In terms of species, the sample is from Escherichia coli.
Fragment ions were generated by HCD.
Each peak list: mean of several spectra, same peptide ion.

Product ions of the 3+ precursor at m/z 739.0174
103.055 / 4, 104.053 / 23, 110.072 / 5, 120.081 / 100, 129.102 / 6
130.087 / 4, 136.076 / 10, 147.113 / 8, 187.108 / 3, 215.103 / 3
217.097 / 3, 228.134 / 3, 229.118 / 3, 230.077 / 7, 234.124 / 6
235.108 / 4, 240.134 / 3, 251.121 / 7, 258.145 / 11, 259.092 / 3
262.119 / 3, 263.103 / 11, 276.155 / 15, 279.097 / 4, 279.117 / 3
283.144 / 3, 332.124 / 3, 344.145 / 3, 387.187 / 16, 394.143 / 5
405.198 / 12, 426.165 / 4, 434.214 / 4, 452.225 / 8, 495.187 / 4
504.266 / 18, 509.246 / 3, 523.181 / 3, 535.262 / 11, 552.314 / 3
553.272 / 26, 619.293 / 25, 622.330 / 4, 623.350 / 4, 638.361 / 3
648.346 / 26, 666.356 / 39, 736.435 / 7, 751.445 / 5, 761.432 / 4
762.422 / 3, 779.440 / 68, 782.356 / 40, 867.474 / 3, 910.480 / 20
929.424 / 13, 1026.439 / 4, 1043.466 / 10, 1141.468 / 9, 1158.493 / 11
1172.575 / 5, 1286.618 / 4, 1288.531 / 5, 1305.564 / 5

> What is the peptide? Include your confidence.
ALS(carb)HTLLMFDNFYDVEEK [99%]

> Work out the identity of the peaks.
immonium M 104.053, immonium H 110.072, immonium F 120.081, y1-H2O 129.102, y1-NH3 130.087, immonium Y 136.076, y1 147.113, int. DV-CO 187.108, int. DV 215.103, int. VE 229.118, int. DN 230.077, int. NF-CO 234.124, int. FD-CO 235.108, int. MF-CO 251.121, y2-H2O 258.145, int. EE 259.092, int. NF 262.119, int. FD 263.103, y2 276.155, int. YD 279.097, int. MF 279.117, int. DVE 344.145, y3-H2O 387.187, int. MFD 394.143, y3 405.198, int. FYD 426.165, b4-H2O 434.214, b4 452.225, y4 504.266, b5-H2O 535.262, b5 553.272, y5 619.293, a6 638.361, b6-H2O 648.346, b6 666.356, a7 751.445, b7-H2O 761.432, b7-H2O iso1 762.422, b7 779.440, y6 782.356, b8 910.480, y7 929.424, y8-NH3 1026.439, y8 1043.466, y9-NH3 1141.468, y9 1158.493, b10 1172.575, b11 1286.618, y10-NH3 1288.531, y10 1305.564

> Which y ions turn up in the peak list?
y1, y2, y3, y4, y5, y6, y7, y8, y9 and y10.

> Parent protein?
Aconitate hydratase B (acnB, P36683), residues 118 to 135.

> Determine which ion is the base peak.
m/z 120.081 is identified as immonium F, representing the immonium ion of phenylalanine.

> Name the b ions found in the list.
b4, b5, b6, b7, b8, b10 and b11.